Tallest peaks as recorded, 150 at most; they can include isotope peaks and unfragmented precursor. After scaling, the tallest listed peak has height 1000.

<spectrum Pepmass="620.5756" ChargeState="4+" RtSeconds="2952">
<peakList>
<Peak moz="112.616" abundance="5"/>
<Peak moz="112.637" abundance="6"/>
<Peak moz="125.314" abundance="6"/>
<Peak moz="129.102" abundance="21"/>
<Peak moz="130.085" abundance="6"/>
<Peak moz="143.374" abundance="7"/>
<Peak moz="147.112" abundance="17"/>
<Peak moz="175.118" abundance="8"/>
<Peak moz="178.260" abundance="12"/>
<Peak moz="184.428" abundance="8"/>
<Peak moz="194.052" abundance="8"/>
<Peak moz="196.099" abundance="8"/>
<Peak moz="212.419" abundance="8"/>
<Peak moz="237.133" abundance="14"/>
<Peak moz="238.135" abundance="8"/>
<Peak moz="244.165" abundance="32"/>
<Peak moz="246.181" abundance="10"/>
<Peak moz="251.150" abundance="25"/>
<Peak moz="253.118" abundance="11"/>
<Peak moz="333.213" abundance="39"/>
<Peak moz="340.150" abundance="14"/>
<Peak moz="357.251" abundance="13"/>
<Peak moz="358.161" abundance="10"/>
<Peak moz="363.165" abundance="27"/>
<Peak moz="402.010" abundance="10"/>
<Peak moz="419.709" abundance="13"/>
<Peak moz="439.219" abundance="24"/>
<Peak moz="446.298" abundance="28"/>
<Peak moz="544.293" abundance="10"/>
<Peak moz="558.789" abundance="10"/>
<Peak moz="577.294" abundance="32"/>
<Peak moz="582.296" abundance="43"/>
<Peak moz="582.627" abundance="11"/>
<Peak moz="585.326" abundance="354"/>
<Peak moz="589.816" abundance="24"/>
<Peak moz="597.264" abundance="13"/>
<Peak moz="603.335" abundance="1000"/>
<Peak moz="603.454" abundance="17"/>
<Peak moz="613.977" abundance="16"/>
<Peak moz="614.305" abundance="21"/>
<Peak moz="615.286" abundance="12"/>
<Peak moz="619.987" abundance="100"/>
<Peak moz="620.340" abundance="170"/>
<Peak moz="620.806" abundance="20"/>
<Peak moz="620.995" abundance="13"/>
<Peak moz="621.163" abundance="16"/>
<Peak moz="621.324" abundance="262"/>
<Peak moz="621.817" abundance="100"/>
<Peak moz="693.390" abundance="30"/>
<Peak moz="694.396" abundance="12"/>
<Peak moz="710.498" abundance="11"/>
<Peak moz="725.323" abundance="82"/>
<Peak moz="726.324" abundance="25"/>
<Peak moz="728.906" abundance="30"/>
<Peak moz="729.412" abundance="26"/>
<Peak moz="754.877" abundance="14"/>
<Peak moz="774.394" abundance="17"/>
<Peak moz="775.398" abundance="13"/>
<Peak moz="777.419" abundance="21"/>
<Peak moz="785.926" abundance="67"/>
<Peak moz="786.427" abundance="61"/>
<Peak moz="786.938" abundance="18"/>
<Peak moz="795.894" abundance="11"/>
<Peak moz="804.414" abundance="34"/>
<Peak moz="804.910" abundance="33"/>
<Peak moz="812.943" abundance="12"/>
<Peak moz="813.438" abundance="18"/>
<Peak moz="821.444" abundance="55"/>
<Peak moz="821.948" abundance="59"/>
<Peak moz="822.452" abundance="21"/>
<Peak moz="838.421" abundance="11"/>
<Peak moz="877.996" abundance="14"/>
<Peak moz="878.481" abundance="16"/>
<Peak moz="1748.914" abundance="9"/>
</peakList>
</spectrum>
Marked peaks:
129.102 y1-H2O
130.085 y1-NH3
147.112 y1
237.133 b2
357.251 y3
363.165 b7++
419.709 b8++
597.264 b6
693.390 y12++
710.498 y6
725.323 b7
726.324 b7 iso1
728.906 y13++
729.412 y13++ iso1
777.419 y14-NH3++
785.926 y14++
786.427 y14++ iso1
812.943 y15-NH3++
813.438 y15-NH3++ iso1
821.444 y15++
821.948 y15++ iso1
822.452 y15++ iso2
838.421 b8
877.996 y16++
Likeliest peptide: VHSGSEQLANASEDTKDKPKPLK
Confidence: 0.90
Modified residues: none
Calculated mass: 2478.2714 Da
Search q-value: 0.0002
Observed mass: 2478.273 Da
Order not shown by the fragments: V1-H2, S3-E6, S12-D17, K18-K20, P21-L22

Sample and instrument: Sample conditions: organism: Saccharomyces cerevisiae. Protease for the digest: trypsin. Fragmentation type: HCD.